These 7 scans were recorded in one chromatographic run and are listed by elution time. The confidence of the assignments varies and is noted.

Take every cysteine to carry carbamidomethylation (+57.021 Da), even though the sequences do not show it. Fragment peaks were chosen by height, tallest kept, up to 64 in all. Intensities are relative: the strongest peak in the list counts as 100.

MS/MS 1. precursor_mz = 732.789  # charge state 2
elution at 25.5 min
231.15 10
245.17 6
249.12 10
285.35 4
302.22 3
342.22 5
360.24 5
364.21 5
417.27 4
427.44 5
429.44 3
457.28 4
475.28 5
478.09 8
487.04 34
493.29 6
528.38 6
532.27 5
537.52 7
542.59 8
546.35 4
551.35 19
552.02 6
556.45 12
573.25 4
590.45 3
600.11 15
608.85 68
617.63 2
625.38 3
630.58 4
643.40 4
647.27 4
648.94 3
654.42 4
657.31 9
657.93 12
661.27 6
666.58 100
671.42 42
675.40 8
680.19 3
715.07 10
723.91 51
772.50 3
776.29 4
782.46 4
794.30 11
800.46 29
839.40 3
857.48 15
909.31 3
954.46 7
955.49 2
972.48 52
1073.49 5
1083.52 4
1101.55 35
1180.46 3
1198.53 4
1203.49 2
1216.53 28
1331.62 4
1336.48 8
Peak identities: 231.15: y2-H2O | 249.12: y2 | 285.35: b2 | 364.21: y3 | 427.44: b4 | 475.28: y4-H2O | 487.04: b9(2+) | 493.29: y4 | 528.38: a5 | 551.35: b10(2+) | 556.45: b5 | 608.85: b11(2+) | 643.40: a6 | 647.27: y6-H2O | 654.42: b6-NH3 | 657.31: b12-H2O(2+) | 666.58: b12(2+) | 671.42: b6 | 723.91: parent-H2O(2+) | 772.50: a7 | 776.29: y7-H2O | 782.46: b7-H2O | 794.30: y7 | 800.46: b7 | 839.40: b8-H2O | 857.48: b8 | 909.31: y8 | 954.46: b9-H2O | 972.48: b9 | 1083.52: b10-H2O | 1101.55: b10 | 1180.46: y11 | 1198.53: b11-H2O | 1216.53: b11 | 1331.62: b12 | 1336.48: y12
Hits:
* KRAAEDEGDEDDD, 0.99
Modified residues: none
Matched intensity: 80%
Bonds covered: 11 of 12
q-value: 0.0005
Protein match: Acidic leucine-rich nuclear phosphoprotein 32 family member (ANP32E, A0A6J0U6F7)

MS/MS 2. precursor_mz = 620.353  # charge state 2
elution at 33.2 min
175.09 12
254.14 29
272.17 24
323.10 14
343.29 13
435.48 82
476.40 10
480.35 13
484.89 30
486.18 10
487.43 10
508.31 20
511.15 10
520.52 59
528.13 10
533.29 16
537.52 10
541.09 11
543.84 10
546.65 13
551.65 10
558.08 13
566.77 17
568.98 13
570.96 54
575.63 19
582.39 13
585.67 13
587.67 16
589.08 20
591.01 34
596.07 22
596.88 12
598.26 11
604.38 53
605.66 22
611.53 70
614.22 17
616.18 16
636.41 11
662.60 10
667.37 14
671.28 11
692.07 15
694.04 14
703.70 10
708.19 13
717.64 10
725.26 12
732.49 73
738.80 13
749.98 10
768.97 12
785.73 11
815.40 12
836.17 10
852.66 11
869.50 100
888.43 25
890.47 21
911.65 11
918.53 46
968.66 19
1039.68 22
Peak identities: 175.09: y1 | 254.14: b3-H2O | 272.17: b3 | 343.29: a4 | 435.48: y7(2+) | 480.35: a5 | 484.89: y8(2+) | 508.31: b5 | 520.52: y9(2+) | 533.29: y4 | 570.96: y10(2+) | 604.38: y5 | 611.53: parent-H2O(2+) | 636.41: b6 | 732.49: y6 | 869.50: y7 | 968.66: y8 | 1039.68: y9
Hits:
* VTAVHKANIMR, 0.99
Modified residues: none
Matched intensity: 51%
Bonds covered: 8 of 10
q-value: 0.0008
Protein match: Isocitrate dehydrogenase [NAD] subunit, mitochondrial (IDH3A, A0A6J0T351)

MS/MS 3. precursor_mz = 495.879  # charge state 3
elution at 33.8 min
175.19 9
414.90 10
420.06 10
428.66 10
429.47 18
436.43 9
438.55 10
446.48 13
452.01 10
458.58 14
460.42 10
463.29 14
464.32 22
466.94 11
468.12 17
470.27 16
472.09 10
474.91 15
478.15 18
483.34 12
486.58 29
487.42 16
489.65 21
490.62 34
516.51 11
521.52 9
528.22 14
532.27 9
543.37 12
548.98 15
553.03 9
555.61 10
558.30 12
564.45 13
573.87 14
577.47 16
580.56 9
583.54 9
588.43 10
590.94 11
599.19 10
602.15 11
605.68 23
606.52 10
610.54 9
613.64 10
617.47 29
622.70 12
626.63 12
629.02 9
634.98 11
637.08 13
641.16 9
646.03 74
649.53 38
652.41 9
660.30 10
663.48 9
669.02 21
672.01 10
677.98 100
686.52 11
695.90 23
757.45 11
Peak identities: 175.19: y1 | 470.27: y8(2+) | 577.47: y10(2+) | 649.53: y12(2+) | 652.41: y6 | 677.98: y13(2+)
Hits:
* MGSGVDRMGSGM[Oxidation]ER, 0.95
Modified residues: oxidation on M12
Matched intensity: 18%
Bonds covered: 6 of 13
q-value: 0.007
Protein match: Heterogeneous nuclear ribonucleoprotein M isoform X2 (HNRNPM, A0A6J0SJE8)

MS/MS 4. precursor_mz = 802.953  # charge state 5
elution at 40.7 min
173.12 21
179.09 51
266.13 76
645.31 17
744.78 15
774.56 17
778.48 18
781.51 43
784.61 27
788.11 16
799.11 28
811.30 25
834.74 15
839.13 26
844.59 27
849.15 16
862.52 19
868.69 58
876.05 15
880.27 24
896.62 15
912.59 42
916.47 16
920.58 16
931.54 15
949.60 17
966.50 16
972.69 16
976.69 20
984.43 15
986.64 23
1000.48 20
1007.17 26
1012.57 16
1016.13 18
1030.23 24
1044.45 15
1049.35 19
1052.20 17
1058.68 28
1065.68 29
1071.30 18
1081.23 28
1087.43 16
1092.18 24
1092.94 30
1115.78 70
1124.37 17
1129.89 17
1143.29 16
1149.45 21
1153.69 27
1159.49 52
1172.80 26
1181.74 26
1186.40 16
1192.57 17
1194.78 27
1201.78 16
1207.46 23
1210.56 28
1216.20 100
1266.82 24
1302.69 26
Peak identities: 173.12: b2 | 179.09: y1 | 266.13: y2 | 868.69: b26(3+) | 1007.17: b20(2+) or b30(3+) | 1124.37: b33(3+) | 1216.20: b35(3+) | 1266.82: b25(2+)
Hits:
* TASLTSAGSVDGSRPRACTHSESSEAMGQVNHTM[Oxidation]EVSC, 0.55
* TASLTSAGSVDGSRPRACTHSESSEAM[Oxidation]GQVNHTMEVSC, 0.35
Protein match: Protein NDRG4 isoform X1 (NDRG4, A0ABM5EU35)

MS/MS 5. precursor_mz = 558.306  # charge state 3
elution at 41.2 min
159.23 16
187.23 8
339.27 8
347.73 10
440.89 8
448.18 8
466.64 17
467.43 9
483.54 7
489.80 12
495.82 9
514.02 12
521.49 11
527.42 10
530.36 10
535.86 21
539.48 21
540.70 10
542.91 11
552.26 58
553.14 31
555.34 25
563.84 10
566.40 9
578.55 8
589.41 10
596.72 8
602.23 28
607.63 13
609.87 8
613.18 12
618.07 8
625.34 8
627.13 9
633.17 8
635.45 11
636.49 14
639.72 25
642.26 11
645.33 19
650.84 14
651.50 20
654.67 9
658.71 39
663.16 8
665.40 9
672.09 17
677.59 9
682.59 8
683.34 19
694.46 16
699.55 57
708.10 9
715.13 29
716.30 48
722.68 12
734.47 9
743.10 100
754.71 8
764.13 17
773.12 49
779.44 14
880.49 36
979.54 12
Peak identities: 339.27: b3-H2O | 347.73: b6(2+) | 440.89: y8(2+) | 448.18: b8(2+) | 552.26: parent-H2O(3+) | 555.34: b10(2+) | 602.23: y11(2+) | 635.45: b11(2+) | 658.71: y12(2+) | 694.46: b6 | 716.30: y13(2+) | 764.13: b14(2+) or y14-H2O(2+) | 773.12: y14(2+) | 779.44: y7 | 880.49: y8 | 979.54: y9
Hits:
* KIDLSHVTSKCGSLK, 0.99
Modified residues: only the fixed ones
Matched intensity: 35%
Bonds covered: 9 of 14
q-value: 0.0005
Protein match: Microtubule-associated protein (MAP2, A0A6J0SJ26)

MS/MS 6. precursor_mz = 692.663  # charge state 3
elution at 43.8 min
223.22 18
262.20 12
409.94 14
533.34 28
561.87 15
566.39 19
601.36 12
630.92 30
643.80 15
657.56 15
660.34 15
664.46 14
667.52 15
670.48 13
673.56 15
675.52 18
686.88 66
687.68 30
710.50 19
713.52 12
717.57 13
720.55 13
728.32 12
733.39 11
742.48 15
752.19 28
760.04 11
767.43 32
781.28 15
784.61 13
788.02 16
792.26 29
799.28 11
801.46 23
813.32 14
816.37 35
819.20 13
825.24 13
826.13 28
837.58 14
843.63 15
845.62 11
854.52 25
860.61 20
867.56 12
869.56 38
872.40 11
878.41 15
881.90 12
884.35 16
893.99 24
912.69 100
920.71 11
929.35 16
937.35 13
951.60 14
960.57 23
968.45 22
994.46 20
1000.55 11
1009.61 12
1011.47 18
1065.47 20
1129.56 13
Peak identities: 262.20: y2 | 630.92: y11(2+) | 664.46: b12-H2O(2+) | 673.56: b12(2+) | 686.88: parent-H2O(3+) | 781.28: y13(2+) | 816.37: b7 | 825.24: y14(2+) | 843.63: b15(2+) | 860.61: y15(2+) | 929.35: b8 or y8-H2O | 951.60: b17(2+) or y17-H2O(2+) | 960.57: y17(2+) | 1000.55: b9 | 1129.56: b10
Hits:
* RAEASWDIAEESSPRESR, 0.99
Modified residues: none
Matched intensity: 25%
Bonds covered: 10 of 17
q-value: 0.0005
Protein match: Capping protein, Arp2/3 and myosin-I linker protein 3 isoform X1 (CARMIL3, A0ABM5EJ41)

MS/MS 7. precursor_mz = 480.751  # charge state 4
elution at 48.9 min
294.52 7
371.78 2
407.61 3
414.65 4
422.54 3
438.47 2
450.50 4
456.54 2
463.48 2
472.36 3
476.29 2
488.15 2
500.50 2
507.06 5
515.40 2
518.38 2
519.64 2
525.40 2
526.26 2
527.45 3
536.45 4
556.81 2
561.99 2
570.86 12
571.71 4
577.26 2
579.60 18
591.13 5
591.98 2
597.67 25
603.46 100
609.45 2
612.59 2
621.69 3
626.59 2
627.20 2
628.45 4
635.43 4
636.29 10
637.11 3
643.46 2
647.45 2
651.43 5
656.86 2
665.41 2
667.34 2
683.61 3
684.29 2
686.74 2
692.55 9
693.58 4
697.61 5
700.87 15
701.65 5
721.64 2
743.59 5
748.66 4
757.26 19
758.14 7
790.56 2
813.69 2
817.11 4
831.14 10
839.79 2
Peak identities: 536.45: y4 | 570.86: b10(2+) | 579.60: y14(3+) | 603.46: y15(3+) | 628.45: b6 | 651.43: y5 | 757.26: b13(2+)
Hits:
* IARADTLRDQEDEIFK, 0.99
Modified residues: none
Matched intensity: 42%
Bonds covered: 7 of 15
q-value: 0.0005
Protein match: LysM and putative peptidoglycan-binding domain-containing protein 1 (LYSMD1, A0A6J0U273)

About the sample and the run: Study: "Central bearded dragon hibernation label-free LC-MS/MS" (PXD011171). Organism: Pogona vitticeps. Digest: trypsin. MS used: Orbitrap Fusion Lumos. Expect fragment mass errors of up to 0.5 m/z.